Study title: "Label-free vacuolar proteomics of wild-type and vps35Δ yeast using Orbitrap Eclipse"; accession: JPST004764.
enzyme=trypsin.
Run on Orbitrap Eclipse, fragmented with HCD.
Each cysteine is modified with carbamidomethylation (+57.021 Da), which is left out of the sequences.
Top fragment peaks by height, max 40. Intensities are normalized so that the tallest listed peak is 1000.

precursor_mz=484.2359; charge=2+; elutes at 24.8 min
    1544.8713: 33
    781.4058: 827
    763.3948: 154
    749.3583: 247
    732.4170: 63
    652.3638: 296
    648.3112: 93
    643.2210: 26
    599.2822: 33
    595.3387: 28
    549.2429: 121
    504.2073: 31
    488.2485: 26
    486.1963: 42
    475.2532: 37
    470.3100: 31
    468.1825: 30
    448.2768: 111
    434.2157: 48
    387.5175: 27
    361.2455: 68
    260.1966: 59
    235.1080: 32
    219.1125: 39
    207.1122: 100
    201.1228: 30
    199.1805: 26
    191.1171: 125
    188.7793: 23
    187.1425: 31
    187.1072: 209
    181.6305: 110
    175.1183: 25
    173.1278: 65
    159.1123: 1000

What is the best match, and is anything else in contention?
AFTVDQMR
Confidence: 99%

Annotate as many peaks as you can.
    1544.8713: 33 [unknown]
    781.4058: 827 [unknown]
    763.3948: 154 [unknown]
    749.3583: 247 [y6]
    732.4170: 63 [unknown]
    652.3638: 296 [unknown]
    648.3112: 93 [y5]
    643.2210: 26 [unknown]
    599.2822: 33 [unknown]
    595.3387: 28 [unknown]
    549.2429: 121 [y4]
    504.2073: 31 [unknown]
    488.2485: 26 [unknown]
    486.1963: 42 [unknown]
    475.2532: 37 [unknown]
    470.3100: 31 [unknown]
    468.1825: 30 [unknown]
    448.2768: 111 [unknown]
    434.2157: 48 [y3]
    387.5175: 27 [unknown]
    361.2455: 68 [unknown]
    260.1966: 59 [unknown]
    235.1080: 32 [unknown]
    219.1125: 39 [b2]
    207.1122: 100 [unknown]
    201.1228: 30 [unknown]
    199.1805: 26 [unknown]
    191.1171: 125 [a2]
    188.7793: 23 [unknown]
    187.1425: 31 [unknown]
    187.1072: 209 [unknown]
    181.6305: 110 [unknown]
    175.1183: 25 [y1]
    173.1278: 65 [unknown]
    159.1123: 1000 [unknown]